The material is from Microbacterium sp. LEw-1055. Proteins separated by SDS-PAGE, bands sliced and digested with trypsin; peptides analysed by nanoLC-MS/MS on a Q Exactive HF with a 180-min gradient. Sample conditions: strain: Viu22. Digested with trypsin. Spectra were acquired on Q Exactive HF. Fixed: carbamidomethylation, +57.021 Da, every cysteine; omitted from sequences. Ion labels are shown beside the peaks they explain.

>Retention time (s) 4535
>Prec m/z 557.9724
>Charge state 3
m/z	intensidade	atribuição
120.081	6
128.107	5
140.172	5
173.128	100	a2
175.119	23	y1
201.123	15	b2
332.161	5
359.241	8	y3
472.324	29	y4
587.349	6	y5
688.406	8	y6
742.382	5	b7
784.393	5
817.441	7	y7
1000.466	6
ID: SLGDRVNLETDILAR
Posterior probability: 99%
PTMs: none
Formula: C70H122N22O25
Matched intensity: 86%
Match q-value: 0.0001
Neutral mass: 1670.895 Da
Order taken from the database: S1-L2, G3-N7, L13-A14